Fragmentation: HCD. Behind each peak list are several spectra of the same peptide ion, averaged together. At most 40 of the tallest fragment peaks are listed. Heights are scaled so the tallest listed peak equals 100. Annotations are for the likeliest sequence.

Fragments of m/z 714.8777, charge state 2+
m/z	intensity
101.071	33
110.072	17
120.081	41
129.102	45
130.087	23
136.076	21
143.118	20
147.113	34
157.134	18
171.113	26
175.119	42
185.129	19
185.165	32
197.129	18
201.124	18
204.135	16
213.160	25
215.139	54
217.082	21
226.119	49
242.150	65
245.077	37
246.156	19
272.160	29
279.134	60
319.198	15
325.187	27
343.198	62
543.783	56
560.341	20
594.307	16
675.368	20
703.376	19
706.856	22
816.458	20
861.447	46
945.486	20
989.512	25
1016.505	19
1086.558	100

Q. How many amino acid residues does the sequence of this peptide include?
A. It has 13 residues.

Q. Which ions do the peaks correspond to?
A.
| m/z | ion |
|---|---|
| 147.113 | y1+ |
| 319.198 | y3+ |
| 560.341 | y5+ |
| 675.368 | y6+ |
| 861.447 | y7+ |
| 989.512 | y8+ |
| 1086.558 | y9+ |
| 543.783 | y9++ |
| 594.307 | y10++ |
| 242.150 | b3+ |
| 343.198 | b4+ |
| 129.102 | y1-H2O+ |
| 130.087 | y1-NH3+ |
| 201.124 | y2-NH3+ |
| 325.187 | b4-H2O+ |
| 101.071 | a2+ |
| 143.118 | internal GI-CO |
| 171.113 | internal GI |
| 197.129 | internal IT-H2O |
| 215.139 | internal IT |
| 226.119 | internal PQ |
| 272.160 | internal GIT |

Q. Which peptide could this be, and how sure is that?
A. AGITPQWDLQTAK - 0.99

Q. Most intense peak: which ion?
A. Ion y9+ is the peak at m/z 1086.558: the last 9 residues (PQWDLQTAK), charge 1+.

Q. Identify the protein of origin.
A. Bis(5'-nucleosyl)-tetraphosphatase [symmetrical] (apaH, P05637), residues 121 to 133.

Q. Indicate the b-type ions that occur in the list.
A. b3 and b4.